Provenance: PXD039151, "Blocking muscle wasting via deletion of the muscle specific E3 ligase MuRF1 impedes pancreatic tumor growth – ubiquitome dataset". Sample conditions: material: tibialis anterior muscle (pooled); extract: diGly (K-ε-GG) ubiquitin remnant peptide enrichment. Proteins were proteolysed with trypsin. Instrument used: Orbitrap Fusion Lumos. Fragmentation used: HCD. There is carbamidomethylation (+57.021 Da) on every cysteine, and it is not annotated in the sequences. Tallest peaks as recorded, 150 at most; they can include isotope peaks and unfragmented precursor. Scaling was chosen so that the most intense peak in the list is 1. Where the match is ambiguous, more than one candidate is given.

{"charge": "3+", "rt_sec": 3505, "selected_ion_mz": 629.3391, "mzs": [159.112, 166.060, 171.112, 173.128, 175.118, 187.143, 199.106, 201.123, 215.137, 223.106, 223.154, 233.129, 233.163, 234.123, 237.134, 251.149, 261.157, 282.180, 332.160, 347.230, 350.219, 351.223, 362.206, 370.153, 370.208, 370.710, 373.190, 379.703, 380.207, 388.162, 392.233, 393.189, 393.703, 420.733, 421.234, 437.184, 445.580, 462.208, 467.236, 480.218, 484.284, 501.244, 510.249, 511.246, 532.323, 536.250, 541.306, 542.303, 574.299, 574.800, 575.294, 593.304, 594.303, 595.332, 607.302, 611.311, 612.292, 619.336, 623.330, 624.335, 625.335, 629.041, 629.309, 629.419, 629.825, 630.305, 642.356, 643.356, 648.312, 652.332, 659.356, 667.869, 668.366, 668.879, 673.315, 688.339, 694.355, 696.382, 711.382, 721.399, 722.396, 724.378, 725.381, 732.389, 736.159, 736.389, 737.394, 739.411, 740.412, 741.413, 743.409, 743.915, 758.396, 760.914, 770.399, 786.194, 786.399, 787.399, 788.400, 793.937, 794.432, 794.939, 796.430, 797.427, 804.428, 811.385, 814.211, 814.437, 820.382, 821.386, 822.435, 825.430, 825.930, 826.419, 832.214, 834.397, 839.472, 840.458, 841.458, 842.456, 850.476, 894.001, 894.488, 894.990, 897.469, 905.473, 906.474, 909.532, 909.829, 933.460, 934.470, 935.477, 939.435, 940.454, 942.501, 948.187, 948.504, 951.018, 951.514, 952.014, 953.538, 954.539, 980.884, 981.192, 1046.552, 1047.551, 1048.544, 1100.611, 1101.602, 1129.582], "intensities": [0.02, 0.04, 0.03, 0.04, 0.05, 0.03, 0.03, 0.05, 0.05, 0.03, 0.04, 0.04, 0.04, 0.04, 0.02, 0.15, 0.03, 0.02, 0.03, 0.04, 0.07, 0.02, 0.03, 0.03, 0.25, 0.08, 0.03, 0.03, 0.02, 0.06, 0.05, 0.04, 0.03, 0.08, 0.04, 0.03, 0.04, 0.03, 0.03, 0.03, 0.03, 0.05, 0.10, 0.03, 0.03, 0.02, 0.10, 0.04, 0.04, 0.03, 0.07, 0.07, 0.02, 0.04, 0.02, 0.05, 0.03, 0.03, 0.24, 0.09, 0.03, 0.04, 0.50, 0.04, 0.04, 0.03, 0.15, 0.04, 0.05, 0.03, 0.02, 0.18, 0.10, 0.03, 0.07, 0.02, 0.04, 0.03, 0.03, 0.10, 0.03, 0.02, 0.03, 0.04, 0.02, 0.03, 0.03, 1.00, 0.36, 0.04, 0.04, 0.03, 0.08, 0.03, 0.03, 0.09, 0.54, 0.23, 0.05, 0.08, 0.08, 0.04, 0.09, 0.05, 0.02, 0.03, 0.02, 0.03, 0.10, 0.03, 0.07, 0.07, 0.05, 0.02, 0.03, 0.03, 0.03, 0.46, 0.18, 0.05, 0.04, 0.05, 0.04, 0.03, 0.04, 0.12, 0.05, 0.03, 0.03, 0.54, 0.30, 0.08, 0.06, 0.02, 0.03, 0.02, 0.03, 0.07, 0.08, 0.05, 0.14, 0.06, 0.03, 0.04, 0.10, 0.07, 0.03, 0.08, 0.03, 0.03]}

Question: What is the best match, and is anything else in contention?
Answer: IHVCLYFITPTGHSLK - very strong

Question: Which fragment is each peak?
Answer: 347.230 -> y3; 484.284 -> y4; 541.306 -> y5; 642.356 -> y6; 739.411 -> y7; 370.208 -> y7++; 840.458 -> y8; 420.733 -> y8++; 953.538 -> y9; 1100.611 -> y10; 251.149 -> b2; 350.219 -> b3; 510.249 -> b4; 623.330 -> b5; 786.399 -> b6; 393.703 -> b6++; 933.460 -> b7; 467.236 -> b7++; 1046.552 -> b8; 574.299 -> b9++; 770.399 -> b13++; 721.399 -> y7-H2O; 822.435 -> y8-H2O; 1129.582 -> b9-H2O; 223.154 -> a2; 758.396 -> a6; 905.473 -> a7; 171.112 -> TP-CO internal; 173.128 -> SL-CO internal; 187.143 -> IT-CO internal; 199.106 -> TP internal; 201.123 -> SL internal; 215.137 -> IT internal; 233.163 -> FI-CO internal; 237.134 -> HV internal; 261.157 -> FI internal; 362.206 -> FIT internal; 373.190 -> VCL internal; 393.189 -> PTGH internal; 437.184 -> CLY internal; 480.218 -> PTGHS internal; 536.250 -> VCLY internal; 593.304 -> PTGHSL internal; 351.223 -> b3 iso1; 370.710 -> y7++ iso1; 421.234 -> y8++ iso1; 574.800 -> b9++ iso1; 594.303 -> PTGHSL internal iso1; 624.335 -> b5 iso1; 625.335 -> b5 iso2; 643.356 -> y6 iso1; 722.396 -> y7-H2O iso1; 740.412 -> y7 iso1; 741.413 -> y7 iso2; 787.399 -> b6 iso1; 788.400 -> b6 iso2; 841.458 -> y8 iso1; 842.456 -> y8 iso2; 906.474 -> a7 iso1; 934.470 -> b7 iso1; 935.477 -> b7 iso2; 954.539 -> y9 iso1; 1047.551 -> b8 iso1

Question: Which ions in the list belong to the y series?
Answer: y3, y4, y5, y6, y7, y8, y9 and y10.